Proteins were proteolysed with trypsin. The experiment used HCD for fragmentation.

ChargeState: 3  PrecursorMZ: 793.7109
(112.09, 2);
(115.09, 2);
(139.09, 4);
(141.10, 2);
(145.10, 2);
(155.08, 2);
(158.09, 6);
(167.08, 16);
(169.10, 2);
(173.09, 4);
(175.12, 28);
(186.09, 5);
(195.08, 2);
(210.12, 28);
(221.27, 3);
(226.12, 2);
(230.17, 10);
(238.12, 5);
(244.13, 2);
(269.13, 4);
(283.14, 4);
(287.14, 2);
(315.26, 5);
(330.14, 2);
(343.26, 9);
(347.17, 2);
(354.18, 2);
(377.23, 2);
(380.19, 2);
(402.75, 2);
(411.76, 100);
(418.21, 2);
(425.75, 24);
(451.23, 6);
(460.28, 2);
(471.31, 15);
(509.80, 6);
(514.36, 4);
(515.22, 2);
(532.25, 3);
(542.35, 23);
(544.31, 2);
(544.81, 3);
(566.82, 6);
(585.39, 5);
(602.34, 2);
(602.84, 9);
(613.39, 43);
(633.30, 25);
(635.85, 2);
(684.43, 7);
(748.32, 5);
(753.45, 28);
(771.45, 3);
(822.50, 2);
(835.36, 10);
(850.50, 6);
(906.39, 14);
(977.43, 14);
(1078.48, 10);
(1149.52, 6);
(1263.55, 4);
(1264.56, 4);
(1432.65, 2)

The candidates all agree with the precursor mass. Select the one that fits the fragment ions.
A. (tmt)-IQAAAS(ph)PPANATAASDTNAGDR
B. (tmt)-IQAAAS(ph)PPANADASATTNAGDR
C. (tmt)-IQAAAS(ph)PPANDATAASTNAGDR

(tmt)-IQAAAS(ph)PPANATAASDTNAGDR, choice A.

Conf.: confident
Explained peaks: {"175.12": "y1+", "347.17": "y3+", "418.21": "y4+", "532.25": "y5+", "633.30": "y6+", "748.32": "y7+", "835.36": "y8+", "906.39": "y9+", "977.43": "y10+", "1078.48": "y11+", "1149.52": "y12+", "1263.55": "y13+", "343.26": "b1+", "471.31": "b2+", "542.35": "b3+", "613.39": "b4+", "684.43": "b5+", "158.09": "y1-NH3+", "330.14": "y3-NH3+", "515.22": "y5-NH3+", "753.45": "b6-H3PO4+", "850.50": "b7-H3PO4+", "315.26": "a1+", "514.36": "a3+", "585.39": "a4+", "141.10": "internal PA-CO", "145.10": "internal AT-CO", "155.08": "internal AT-H2O", "169.10": "internal PA", "173.09": "internal AT", "186.09": "internal AN", "226.12": "internal ATA-H2O", "244.13": "internal ATA", "269.13": "internal NAT-H2O", "283.14": "internal PAN", "287.14": "internal NAT", "354.18": "internal PANA", "380.19": "internal PPAN", "451.23": "internal PPANA", "112.09": "R-NH3 immonium", "230.17": "intact tag", "1264.56": "y13+ isotope"}